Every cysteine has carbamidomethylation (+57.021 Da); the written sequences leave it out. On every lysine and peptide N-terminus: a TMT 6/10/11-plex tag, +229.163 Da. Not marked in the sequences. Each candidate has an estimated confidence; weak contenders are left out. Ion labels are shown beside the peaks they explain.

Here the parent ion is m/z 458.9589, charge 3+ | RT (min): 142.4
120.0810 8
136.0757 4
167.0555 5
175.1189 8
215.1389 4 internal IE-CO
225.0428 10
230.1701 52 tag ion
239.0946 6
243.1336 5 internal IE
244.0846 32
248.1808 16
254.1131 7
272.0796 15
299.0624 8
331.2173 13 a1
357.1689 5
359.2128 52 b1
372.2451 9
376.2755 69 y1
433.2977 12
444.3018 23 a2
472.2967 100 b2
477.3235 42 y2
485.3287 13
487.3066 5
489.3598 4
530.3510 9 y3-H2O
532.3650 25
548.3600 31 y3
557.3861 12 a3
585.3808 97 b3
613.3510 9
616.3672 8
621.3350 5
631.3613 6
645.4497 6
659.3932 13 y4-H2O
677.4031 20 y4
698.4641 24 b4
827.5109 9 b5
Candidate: EIIIEATK
Assignment confidence: high
Runners-up: n/a
PTMs: only the fixed ones | Formula: C57[13C]8H113N11[15N]2O18 | Precursor error: +1.0 ppm | Explained intensity: 72% | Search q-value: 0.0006 | Taxon: Homo sapiens | Measured neutral mass: 1373.855 Da | Order not shown by the fragments: none

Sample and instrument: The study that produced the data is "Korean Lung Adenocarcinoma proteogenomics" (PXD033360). The sample derives from Homo sapiens. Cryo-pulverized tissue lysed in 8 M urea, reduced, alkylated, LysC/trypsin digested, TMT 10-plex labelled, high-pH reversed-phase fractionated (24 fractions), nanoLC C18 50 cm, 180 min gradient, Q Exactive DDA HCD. Recorded for this sample: material: lung tissue; clinical group: never-smoker lung adenocarcinoma without EGFR or ALK alteration; extract: tryptic peptides, high-pH reversed-phase fraction, global proteome; fraction: 17. Protease: trypsin. For these measurements the instrument was Q Exactive and fragmentation was done by HCD.